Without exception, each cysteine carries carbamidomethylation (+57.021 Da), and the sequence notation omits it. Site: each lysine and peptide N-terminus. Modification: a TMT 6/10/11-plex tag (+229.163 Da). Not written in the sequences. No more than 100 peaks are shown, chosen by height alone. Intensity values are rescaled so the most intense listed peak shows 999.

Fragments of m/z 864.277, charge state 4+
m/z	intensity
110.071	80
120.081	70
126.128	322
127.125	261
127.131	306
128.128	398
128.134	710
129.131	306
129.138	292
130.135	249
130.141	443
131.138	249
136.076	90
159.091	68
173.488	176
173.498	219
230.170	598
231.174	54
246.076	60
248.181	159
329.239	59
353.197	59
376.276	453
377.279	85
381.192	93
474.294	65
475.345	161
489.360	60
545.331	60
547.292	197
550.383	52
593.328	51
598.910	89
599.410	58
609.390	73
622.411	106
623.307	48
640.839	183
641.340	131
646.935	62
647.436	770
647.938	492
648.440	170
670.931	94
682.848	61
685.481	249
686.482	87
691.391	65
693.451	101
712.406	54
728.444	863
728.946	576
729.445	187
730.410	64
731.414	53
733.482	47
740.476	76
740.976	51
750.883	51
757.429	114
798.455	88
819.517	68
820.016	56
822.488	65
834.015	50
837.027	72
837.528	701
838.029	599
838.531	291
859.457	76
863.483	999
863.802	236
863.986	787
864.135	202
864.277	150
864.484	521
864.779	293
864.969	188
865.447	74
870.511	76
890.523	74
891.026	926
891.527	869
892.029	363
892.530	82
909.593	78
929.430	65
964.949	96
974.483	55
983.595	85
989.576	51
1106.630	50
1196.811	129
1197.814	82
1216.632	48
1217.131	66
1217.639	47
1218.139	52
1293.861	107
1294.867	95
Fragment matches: 376.276: y1+ +K, 475.345: y2+ +V, 685.481: y4+ +PI, 550.383: y6++ +GK, 1196.811: y7+ +P, 598.910: y7++, 1293.861: y8+ +P, 647.436: y8++, 740.476: y9++ +W, 837.528: y11++ +PP, 547.292: b3+ +STE, 757.429: b5+ +PI, 870.511: b6+ +L, 983.595: b7+ +I, 670.931: b8++ +K, 728.444: b9++ +D, 891.026: b12++ +PID, 864.277: parent++++, 381.192: internal PPW, 609.390: internal PPGK, 892.530: internal PWPPGK, 909.593: internal PILIKD, 159.091: immonium W, 230.170: intact tag, 126.128: reporter ion, 127.125: reporter ion, 127.131: reporter ion, 128.128: reporter ion, 128.134: reporter ion, 129.131: reporter ion, 129.138: reporter ion, 130.135: reporter ion, 130.141: reporter ion, 131.138: reporter ion, 231.174: intact tag iso1, 377.279: y1+ iso1, 599.410: y7++ iso1, 647.938: y8++ iso1, 648.440: y8++ iso2, 686.482: y4+ iso1, 728.946: b9++ iso1, 729.445: b9++ iso2, 740.976: y9++ iso1, 838.029: y11++ iso1, 838.531: y11++ iso2, 891.527: b12++ iso1, 892.029: b12++ iso2, 1197.814: y7+ iso1, 1294.867: y8+ iso1
Top candidate: STEPILIKDPIDPPWPPGKPIVK
Probability correct: 0.99
Alternative assignments: none close
Mods: only the fixed ones
Calculated monoisotopic mass: 3453.0822 Da
Matched intensity: 68%
Bonds covered: 14 of 22
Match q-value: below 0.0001
Neutral mass: 3453.079 Da
Stretches of unproven order: S1-E3, P4-I5, P10-D12, G18-K19, P20-I21

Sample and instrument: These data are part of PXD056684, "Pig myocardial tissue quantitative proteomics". Sampled organism(s): Sus scrofa domesticus. Recorded for this sample: strain: Large White; material: myocardial tissue. Cleavage enzyme: trypsin. Instrument used: Orbitrap Fusion. Fragmentation used: HCD.